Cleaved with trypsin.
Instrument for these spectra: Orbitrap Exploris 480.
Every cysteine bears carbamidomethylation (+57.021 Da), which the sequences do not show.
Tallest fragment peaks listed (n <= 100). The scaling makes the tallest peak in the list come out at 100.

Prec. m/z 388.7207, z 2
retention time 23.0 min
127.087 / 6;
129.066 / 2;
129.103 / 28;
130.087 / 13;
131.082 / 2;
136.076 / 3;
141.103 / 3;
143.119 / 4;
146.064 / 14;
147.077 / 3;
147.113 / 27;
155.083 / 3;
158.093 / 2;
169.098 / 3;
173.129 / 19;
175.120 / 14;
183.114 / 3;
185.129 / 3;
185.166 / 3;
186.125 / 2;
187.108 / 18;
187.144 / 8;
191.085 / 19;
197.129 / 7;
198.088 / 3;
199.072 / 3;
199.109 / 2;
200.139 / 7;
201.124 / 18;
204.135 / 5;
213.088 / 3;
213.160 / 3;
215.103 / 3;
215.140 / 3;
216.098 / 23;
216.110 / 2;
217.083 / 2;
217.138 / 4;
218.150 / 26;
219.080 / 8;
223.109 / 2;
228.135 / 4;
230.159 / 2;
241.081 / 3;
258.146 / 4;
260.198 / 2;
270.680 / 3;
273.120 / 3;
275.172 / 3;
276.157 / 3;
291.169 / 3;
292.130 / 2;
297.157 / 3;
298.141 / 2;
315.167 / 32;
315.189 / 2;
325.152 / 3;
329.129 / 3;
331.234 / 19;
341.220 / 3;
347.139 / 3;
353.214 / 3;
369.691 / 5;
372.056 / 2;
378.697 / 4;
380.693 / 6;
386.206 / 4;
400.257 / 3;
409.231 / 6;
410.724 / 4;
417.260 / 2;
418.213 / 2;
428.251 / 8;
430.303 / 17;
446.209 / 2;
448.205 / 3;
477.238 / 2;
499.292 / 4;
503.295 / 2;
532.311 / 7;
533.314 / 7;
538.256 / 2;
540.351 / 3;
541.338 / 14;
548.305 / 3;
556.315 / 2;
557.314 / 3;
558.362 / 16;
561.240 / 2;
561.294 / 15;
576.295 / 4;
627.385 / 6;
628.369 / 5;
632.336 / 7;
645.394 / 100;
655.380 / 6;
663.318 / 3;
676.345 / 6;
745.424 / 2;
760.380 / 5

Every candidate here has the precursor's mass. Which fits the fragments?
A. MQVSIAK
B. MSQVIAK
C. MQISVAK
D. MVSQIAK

Answer B: MSQVIAK. Ion types: b and y; matched: 5 for A, 9 for B, 3 for C and 5 for D.

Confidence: 0.99
Interpreted peaks: y1 147.113; y2 218.150; y3 331.234; y4 430.303; y5 558.362; y6 645.394; b2 219.080; b3 347.139; b4 446.209; y1-18 129.103; y1-17 130.087; y2-18 200.139; y2-17 201.124; y5-17 541.338; y6-18 627.385; y6-17 628.369; b3-18 329.129; a2 191.085; a4 418.213; internal IA 185.129; internal VI-28 185.166; internal SQ-18 198.088; internal VI 213.160; internal SQ 216.098; internal QV 228.135; internal SQV-18 297.157; internal SQV 315.167; internal QVI 341.220; internal SQVI 428.251